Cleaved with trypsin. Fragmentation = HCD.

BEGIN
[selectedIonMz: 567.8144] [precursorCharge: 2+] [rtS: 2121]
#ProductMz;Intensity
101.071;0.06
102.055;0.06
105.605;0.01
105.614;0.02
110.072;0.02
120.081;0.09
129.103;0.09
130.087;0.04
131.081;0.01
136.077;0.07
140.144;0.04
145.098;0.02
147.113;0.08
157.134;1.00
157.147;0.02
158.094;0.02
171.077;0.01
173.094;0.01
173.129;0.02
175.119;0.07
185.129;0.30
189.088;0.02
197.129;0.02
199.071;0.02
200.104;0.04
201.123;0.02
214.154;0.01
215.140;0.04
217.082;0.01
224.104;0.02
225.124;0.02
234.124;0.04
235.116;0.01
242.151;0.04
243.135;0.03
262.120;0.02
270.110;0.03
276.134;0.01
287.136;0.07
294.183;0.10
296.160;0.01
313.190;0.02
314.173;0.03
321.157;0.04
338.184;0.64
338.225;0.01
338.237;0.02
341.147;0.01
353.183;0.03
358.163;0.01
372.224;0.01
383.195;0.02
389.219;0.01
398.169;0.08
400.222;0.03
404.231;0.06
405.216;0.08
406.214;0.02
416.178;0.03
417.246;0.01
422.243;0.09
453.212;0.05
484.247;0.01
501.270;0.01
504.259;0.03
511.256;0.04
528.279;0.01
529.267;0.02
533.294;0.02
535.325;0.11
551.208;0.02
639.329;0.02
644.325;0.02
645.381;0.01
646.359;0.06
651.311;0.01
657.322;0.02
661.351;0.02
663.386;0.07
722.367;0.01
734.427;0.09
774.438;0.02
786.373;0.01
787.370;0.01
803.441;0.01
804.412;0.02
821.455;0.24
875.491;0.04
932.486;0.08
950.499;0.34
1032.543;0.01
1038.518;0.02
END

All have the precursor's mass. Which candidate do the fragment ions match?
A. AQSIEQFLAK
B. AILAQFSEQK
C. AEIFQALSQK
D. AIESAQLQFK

It's D: AIESAQLQFK. Tally of matched b and y ions: 6 for A, 3 for B, 3 for C and 10 for D.

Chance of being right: 99%
Identified fragments:
101.071	immonium Q
102.055	immonium E
120.081	immonium F
129.103	y1-H2O
130.087	y1-NH3
147.113	y1
157.134	a2
185.129	b2
189.088	int ES-CO
199.071	int ES-H2O
200.104	int AQ
214.154	int QL-CO
215.140	int IE-CO
217.082	int ES
225.124	int IE-H2O
242.151	int QL
243.135	int IE
276.134	int QF
287.136	int SAQ
294.183	y2
296.160	b3-H2O
313.190	int AQL
314.173	b3
383.195	b4-H2O
389.219	int LQF
400.222	int SAQL
404.231	y3-H2O
405.216	y3-NH3
416.178	int ESAQ
422.243	y3
535.325	y4
646.359	y5-NH3
663.386	y5
734.427	y6
803.441	y7-H2O
821.455	y7
932.486	y8-H2O
950.499	y8